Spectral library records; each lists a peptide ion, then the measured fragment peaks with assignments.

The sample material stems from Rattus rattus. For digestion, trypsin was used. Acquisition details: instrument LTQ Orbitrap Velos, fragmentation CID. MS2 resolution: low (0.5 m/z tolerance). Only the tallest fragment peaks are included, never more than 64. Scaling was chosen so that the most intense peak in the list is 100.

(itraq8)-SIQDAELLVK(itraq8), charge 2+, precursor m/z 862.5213
BEGIN PEAKS
305.36,5
374.34,19
392.34,18 "b1"
451.37,69 "y1"
452.38,7 "y1 iso1"
477.42,5 "a2"
487.35,9 "b2-18"
505.32,16 "b2"
550.41,22 "y2"
551.37,6 "y2 iso1"
633.41,22 "b3"
663.54,20 "y3"
730.44,6 "b4-18"
747.53,7
748.48,89 "b4"
749.49,17 "b4 iso1"
776.65,20 "y4"
777.66,10 "y4 iso1"
809.78,21
810.50,22
819.54,23 "b5"
820.65,6 "b5 iso1"
905.62,8 "y5"
948.58,56 "b6"
949.54,18 "b6 iso1"
976.71,57 "y6"
977.79,20 "y6 iso1"
1043.61,10 "b7-18"
1061.62,50 "b7"
1062.60,21 "b7 iso1"
1091.70,23 "y7"
1092.70,9 "y7 iso1"
1156.64,7 "b8-18"
1157.66,6
1174.69,60 "b8"
1175.71,27 "b8 iso1"
1201.75,7 "y8-18"
1202.84,11 "y8-17"
1219.75,15 "y8"
1220.69,8 "y8 iso1"
1255.67,8 "b9-18"
1272.86,8
1273.72,62 "b9"
1274.71,34 "b9 iso1"
1290.78,10
1291.73,10
1332.79,16 "y9"
1333.89,8 "y9 iso1"
1401.77,10
1402.91,7
1419.03,6
1419.83,100
1420.83,61
1503.88,14
1504.87,13
1505.85,26
1506.86,14
1561.95,6
1577.86,7
1578.94,6
1579.93,8
1580.97,6
1581.95,6
1582.87,8
END PEAKS
Estimated confidence: 99%

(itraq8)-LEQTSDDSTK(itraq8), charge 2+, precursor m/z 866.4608
BEGIN PEAKS
305.24,8
390.41,8 "a1"
417.31,6
418.36,31 "b1"
451.37,28 "y1"
452.33,7 "y1 iso1"
547.32,31 "b2"
565.42,6
630.36,6
639.42,58 "y3"
640.52,7 "y3 iso1"
675.36,28 "b3"
676.40,9 "b3 iso1"
732.62,6
733.56,7
748.64,8 "a4"
754.52,39 "y4"
755.56,8 "y4 iso1"
758.63,6 "b4-18"
765.56,15
766.61,12
776.59,12 "b4"
800.52,8
802.57,14
805.51,6
812.73,6
822.53,6
830.62,7
834.59,10
956.54,18 "y6"
957.57,6 "y6 iso1"
978.59,48 "b6"
979.60,17 "b6 iso1"
1057.60,29 "y7"
1058.68,8 "y7 iso1"
1075.53,7 "b7-18"
1093.53,79 "b7"
1094.54,28 "b7 iso1"
1167.58,9 "y8-18"
1168.61,19 "y8-17"
1169.62,7 "y8-17 iso1"
1185.77,7 "y8"
1263.44,8
1281.64,7 "b9"
1296.72,11 "y9-18"
1297.61,7
1299.60,7
1314.66,27 "y9"
1315.64,14 "y9 iso1"
1409.69,13
1410.77,8
1426.63,6
1427.74,100
1428.72,42
1509.69,7
1511.82,19
1512.81,11
1513.75,27
1514.73,17
1583.80,7
1585.85,8
1586.84,7
1587.84,7
1589.85,7
END PEAKS
Estimated confidence: 99%

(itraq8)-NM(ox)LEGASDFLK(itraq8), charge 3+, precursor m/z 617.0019
BEGIN PEAKS
201.16,5
219.26,6
305.32,4
331.34,3
388.36,3
404.58,3
412.42,3
419.42,3 "b1"
433.16,13 "b5(2+)"
450.39,9
451.37,100 "y1"
452.42,3 "y1 iso1"
463.24,3
468.71,21 "b6(2+)"
494.43,7
501.34,3
503.40,4 "b7-18(2+)"
512.34,16 "b7(2+) or y7-18(2+)"
522.35,4
529.61,3
560.71,10 "b8-18(2+)"
562.36,3
563.42,8
564.40,52 "y2"
565.41,4 "y2 iso1"
566.31,10 "b2"
569.75,31 "b8(2+)"
572.38,4
577.95,3
580.36,4
583.87,10
586.15,4
588.39,5
589.40,3
625.03,4
629.33,9
634.47,7
635.46,3
643.29,40 "b9(2+)"
677.06,4
679.46,6 "b3"
691.08,5
699.83,25 "b10(2+)"
711.54,16 "y3"
715.40,3
716.54,3
772.89,15
790.41,3 "b4-18"
807.27,5
808.51,11 "b4"
813.72,4
814.83,9
815.98,19
826.59,9 "y4"
833.61,4
856.66,4
857.54,4
865.55,14 "b5"
913.64,5 "y5"
915.64,3
936.65,12 "b6"
1023.63,4
1138.57,21 "b8"
1285.70,5 "b9"
END PEAKS
Estimated confidence: 99%

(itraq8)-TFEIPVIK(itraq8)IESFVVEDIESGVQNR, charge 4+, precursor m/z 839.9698
BEGIN PEAKS
417.33,23 "y3"
516.33,33 "y4"
556.12,11
573.29,100 "y5"
574.27,30 "y5 iso1"
575.34,9
590.32,10
594.22,8
616.99,18
643.43,8
660.43,86 "y6"
661.51,33 "y6 iso1"
666.23,13
677.37,10
704.95,19
738.09,25
766.14,8
769.32,32 "b8(2+)"
771.40,8 "y7-18"
772.50,14
773.60,8
781.61,10
789.45,87 "y7"
790.50,25 "y7 iso1"
791.60,10
795.55,17 "b4"
804.31,9
806.68,9
847.94,18
857.23,16
858.03,12
890.32,32 "b10(2+)"
891.13,25
894.30,15
898.05,9
900.24,75
901.13,11
902.71,19
904.95,11
919.41,17
928.94,32
929.79,22
933.81,14 "b11(2+)"
937.29,8
942.30,34
948.68,20
981.21,14
998.34,10 "b12-18(2+)"
1007.33,63 "b12(2+)"
1008.28,20
1023.91,9
1056.94,74 "b13(2+)"
1057.81,17
1062.07,9
1076.04,11
1076.76,11 "a7"
1106.52,68 "b14(2+)"
1107.29,10
1108.84,8
1129.69,16
1146.64,13 "y10"
1171.01,14 "b15(2+)"
1228.34,68 "b16(2+)"
1229.36,26
END PEAKS
Estimated confidence: 99%